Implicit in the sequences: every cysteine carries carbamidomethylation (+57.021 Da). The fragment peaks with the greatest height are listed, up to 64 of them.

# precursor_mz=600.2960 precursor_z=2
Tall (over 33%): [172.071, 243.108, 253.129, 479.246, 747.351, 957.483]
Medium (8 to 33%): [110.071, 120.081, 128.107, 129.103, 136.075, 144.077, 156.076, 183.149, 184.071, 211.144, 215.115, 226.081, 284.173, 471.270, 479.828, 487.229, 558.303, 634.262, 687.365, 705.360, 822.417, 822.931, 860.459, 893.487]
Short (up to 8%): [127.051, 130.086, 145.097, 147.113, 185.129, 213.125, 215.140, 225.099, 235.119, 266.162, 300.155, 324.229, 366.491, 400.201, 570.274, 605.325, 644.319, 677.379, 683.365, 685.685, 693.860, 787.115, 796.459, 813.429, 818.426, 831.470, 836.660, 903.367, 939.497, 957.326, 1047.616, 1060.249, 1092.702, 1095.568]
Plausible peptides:
1. NGAPIIM[Oxidation]SFPH (secure)
Mods: oxidation on M7; Chemical formula: C54H82N14O15S; Calculated mass: 1198.5805 Da; Mass error: -2.5 ppm; Explained intensity: 70%; Bonds covered: 8 of 10; Precursor neutral mass: 1198.577 Da
Explained peaks:
* 110.071 = immonium H
* 120.081 = immonium F
* 144.077 = a2
* 156.076 = y1
* 172.071 = b2
* 183.149 = internal PI-28
* 211.144 = internal PI
* 215.115 = a3
* 225.099 = b3-18
* 226.081 = b3-17
* 235.119 = y2-18
* 243.108 = b3
* 253.129 = y2
* 324.229 = internal PII
* 400.201 = y3
* 479.246 = y8^2
* 487.229 = y4
* 634.262 = y5
* 705.360 = internal PIIM[Oxidation]SF
* 747.351 = y6
* 893.487 = y8-64
* 957.483 = y8

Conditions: The sample was sourced from Homo sapiens. The fragmentation method was HCD.